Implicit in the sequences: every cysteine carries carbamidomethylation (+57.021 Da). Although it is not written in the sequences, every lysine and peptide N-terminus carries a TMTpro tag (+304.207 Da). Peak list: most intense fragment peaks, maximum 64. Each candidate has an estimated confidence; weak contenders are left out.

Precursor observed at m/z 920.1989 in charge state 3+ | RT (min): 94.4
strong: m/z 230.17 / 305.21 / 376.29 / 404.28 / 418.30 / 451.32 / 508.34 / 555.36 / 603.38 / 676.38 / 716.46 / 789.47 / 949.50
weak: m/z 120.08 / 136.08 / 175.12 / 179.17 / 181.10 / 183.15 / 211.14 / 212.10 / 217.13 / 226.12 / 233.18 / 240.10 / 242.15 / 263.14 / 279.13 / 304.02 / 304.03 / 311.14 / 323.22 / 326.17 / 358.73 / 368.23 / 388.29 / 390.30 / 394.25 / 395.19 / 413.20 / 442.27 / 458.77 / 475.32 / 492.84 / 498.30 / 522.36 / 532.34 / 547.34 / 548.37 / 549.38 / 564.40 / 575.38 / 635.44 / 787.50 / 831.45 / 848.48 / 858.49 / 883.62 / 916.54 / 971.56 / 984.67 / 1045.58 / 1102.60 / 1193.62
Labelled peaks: 451.32: y1, 883.62: y2, 984.67: y3, 492.84: y3^2+, 549.38: y4^2+, 404.28: b1, 475.32: b2, 532.34: b3, 603.38: b4, 716.46: b5, 787.50: b6, 916.54: b7, 1045.58: b8, 1102.60: b9, 376.29: a1, 575.38: a4, 242.15: internal-GAL, 305.21: intact tag
Match: VAGALAEEGMGLEEITKK (near certain)
PTMs: only the fixed ones
Chemical formula: C103[13C]21H211N23[15N]6O37S
Matched intensity: 37%
Taxon: Rattus norvegicus
Precursor neutral mass: 2757.575 Da
Residues whose order the peaks leave open: M10-E14

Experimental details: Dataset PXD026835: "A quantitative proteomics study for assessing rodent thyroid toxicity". The biological source of the sample is Rattus norvegicus. Sample conditions: strain: Wistar (RjHan:WI), male; material: liver; fraction: 1. Proteolytic enzyme: trypsin. Instrument: Q Exactive HF; fragmentation: HCD.